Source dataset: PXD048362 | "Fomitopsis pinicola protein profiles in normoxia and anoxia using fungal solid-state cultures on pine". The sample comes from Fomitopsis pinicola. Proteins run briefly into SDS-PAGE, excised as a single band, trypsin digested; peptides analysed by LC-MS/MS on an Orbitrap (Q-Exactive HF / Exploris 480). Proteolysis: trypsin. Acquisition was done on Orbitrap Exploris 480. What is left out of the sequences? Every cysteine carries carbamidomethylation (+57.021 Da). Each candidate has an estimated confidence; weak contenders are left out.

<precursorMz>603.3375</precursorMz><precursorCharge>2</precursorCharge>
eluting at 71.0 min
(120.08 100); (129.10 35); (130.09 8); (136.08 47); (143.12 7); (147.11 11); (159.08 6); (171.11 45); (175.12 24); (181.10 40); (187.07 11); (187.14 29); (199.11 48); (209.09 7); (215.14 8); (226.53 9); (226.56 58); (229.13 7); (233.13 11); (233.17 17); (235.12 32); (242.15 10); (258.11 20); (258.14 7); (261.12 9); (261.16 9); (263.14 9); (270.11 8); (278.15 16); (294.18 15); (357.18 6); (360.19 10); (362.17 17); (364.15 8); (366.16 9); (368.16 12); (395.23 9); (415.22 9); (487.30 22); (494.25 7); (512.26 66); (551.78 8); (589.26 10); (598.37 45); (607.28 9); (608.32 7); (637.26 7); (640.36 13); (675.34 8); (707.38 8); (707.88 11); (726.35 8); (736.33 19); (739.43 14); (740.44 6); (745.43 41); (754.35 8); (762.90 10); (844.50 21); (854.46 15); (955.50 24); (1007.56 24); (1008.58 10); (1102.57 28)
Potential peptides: {"TPYVFPVIGGR": "leaning"}
Labelled peaks: 120.08 imm. F; 199.11 b2+; 136.08 imm. Y; 598.37 y6+; 171.11 a2+; 745.43 y7+; 181.10 b2-H2O+; 1007.56 y9+; 175.12 y1+; 844.50 y8+; 362.17 b3+; 360.19 int(PYV); 608.32 b5+